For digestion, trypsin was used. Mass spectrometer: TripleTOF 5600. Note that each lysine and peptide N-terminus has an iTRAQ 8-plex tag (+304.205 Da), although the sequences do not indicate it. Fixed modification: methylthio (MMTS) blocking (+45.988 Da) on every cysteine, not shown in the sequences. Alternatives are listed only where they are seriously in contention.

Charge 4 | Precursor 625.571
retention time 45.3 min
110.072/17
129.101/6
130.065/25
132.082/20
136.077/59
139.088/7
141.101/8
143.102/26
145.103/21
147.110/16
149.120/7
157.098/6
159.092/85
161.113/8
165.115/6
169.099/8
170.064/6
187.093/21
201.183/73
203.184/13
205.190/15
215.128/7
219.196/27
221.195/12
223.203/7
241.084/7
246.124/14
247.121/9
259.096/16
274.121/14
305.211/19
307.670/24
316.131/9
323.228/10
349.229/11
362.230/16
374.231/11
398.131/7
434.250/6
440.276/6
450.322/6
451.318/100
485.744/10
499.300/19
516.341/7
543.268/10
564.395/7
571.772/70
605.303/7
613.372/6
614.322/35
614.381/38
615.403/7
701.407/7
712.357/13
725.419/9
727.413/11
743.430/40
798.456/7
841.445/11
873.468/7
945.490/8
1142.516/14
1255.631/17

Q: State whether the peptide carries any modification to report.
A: No, none to report.

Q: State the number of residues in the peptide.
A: The peptide has 16 residues.

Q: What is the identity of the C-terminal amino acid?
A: Lysine, K.

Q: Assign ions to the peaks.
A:
ion	m/z
y1	451.318
y2	614.381
y3	743.430
b1	362.230
b2	499.300
b3	614.322
b4	727.413
b5	841.445
b6++	485.744
b7++	543.268
b8	1142.516
b8++	571.772
b9	1255.631
y3-H2O	725.419
b11-H2O++	712.357
int. WE	316.131
imm(H)	110.072
imm(Y)	136.077
imm(W)	159.092
cleaved tag	305.211

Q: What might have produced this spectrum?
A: GHDLNEDGLVSWEEYK
Estimated confidence: almost certain, 99%
Competing matches: none

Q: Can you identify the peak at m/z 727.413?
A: m/z: 727.413 | Ion: b4 | Description: the first 4 residues (GHDL), charge 1+

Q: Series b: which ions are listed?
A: b1, b2, b3, b4, b5, b6, b7, b8 and b9.

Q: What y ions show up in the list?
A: y1, y2 and y3.

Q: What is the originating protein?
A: Calumenin (CALU, O43852), residues 115 to 130.